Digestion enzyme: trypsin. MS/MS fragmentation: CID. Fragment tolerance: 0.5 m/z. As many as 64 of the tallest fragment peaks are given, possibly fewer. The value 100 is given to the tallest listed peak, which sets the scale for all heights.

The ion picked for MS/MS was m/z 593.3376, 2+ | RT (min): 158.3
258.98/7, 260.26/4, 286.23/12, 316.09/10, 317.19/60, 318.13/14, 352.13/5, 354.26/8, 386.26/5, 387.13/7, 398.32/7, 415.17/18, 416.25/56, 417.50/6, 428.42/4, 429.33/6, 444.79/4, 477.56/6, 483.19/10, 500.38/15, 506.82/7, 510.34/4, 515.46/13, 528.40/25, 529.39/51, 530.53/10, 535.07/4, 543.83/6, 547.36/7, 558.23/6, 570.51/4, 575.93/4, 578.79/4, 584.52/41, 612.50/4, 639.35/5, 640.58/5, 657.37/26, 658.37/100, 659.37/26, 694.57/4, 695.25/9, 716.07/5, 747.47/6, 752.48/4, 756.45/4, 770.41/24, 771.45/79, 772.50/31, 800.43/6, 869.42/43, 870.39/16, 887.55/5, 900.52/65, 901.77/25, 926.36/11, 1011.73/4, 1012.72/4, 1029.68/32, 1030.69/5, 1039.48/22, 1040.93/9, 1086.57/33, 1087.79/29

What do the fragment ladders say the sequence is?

The precursor appears at m/z 593.3376 with charge 2+; its neutral mass is 1184.661 Da.

From the C-terminus, the y series, with water plus one proton (19.018) as its origin:
y2 260.26: +241.24 = a gap (could be K/Q + L/I, in either order)
y3 317.19: +56.93 = G
y4 416.25: +99.06 = V
y5 529.39: +113.14 = L/I
y6 658.37: +128.98 = E
y7 771.45: +113.08 = L/I
y8 900.52: +129.07 = E
y9 1029.68: +129.16 = E
y10 1086.57: +56.89 = G
Gap from the last y ion to MH+: 99.10 = V

Series: b; read from: N-terminus; start: a proton (1.007):
b(n) 286.23: +285.22 = a gap (could be E + R, or V + W, in either order)
b(n) 415.17: +128.94 = E
b(n) 657.37: +242.20 = a gap (could be E + L/I, or K/Q + N, in either order)
b(n) 770.41: +113.04 = L/I
b(n) 869.42: +99.01 = V
b(n) 926.36: +56.94 = G
b(n) 1039.48: +113.12 = L/I
Last b -> MH+ - H2O (whole peptide): 128.18 = K/Q

The peptide comes out as VGEELEIVGIK, calculated mass 1184.665 Da. The steps do not tell L from I or K from Q, so the letters chosen there are not shown by the ladders.

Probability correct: 99%
Fragment assignments:
y6 658.37
y7 771.45
y8 900.52
y3 317.19
y4 416.25
y5 529.39
b8 869.42
p-H2O(2+) 584.52
y10 1086.57
y9 1029.68
y7 M+1 772.50
y6 M+1 659.37
b6 657.37
b7 770.41
b10 1039.48
b4 415.17
b8 M+1 870.39
y9(2+) 515.46
b3 286.23
b9 926.36
y5 M+1 530.53
y4-H2O 398.32
a4 387.13
y10(2+) 543.83
y9 M+1 1030.69
b6-H2O 639.35
y7(2+) 386.26
b5-H2O 510.34
y2 260.26
b7-H2O 752.48